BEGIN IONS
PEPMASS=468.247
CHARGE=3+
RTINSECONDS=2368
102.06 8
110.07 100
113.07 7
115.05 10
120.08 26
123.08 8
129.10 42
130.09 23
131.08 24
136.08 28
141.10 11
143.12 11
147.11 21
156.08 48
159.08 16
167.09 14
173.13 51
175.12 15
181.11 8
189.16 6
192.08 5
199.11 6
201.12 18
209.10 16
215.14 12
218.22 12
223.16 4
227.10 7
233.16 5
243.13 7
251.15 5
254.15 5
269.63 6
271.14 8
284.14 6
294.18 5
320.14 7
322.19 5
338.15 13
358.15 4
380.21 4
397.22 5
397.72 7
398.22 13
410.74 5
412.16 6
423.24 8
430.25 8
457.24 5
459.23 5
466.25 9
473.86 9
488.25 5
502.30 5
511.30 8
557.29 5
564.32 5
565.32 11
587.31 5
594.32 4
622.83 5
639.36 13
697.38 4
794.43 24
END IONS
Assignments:
| m/z | ion |
|---|---|
| 110.07 | imm H |
| 156.08 | y(1) |
| 131.08 | a(2) |
| 794.43 | y(5) |
| 159.08 | b(2) |
| 398.22 | y(2) |
| 639.36 | PWLK(+114.04) internal |
| 338.15 | EAH internal |
| 466.25 | y(6)++ |
| 511.30 | y(3) |
| 102.06 | imm E |
| 397.72 | y(5)++ |
| 320.14 | EAH-H2O internal |
| 622.83 | y(9)++ |
| 254.15 | b(3)-H2O |
| 557.29 | y(8)-H2O++ |
| 397.22 | PWL internal |
| 697.38 | y(4) |
| 380.21 | y(2)-H2O |
Best match: ASIEAHPWLK(+114.04)H (0.99)
Modifications: a diglycine remnant of ubiquitin on K10 | Matched intensity: 39% | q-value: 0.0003 | Protein match: N-lysine methyltransferase KMT5A (KMT5A, Q9NQR1) | Location: 383-393 | Protein's organism: Homo sapiens | Measured neutral mass: 1401.719 Da | Stretches of unproven order: A1-S2, I3-A5

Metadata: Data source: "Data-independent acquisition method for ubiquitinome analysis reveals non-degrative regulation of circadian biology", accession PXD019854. The sample was taken from Homo sapiens. The study develops a data-independent acquisition workflow for antibody-enriched diGly (ubiquitin remnant) peptides and applies it to TNF signaling and the circadian ubiquitinome in human cell lines. Sample details: strain: U2OS; material: cells; treatment: MG132 (proteasome inhibitor); dose: 10 µM; time: 4 h; medium: DMEM with 10% fetal bovine serum; extract: diGly (K-ε-GG) antibody enrichment; fraction: pool P2. Proteins were proteolysed with trypsin. The instrument in this experiment was Q Exactive; ions were fragmented by HCD.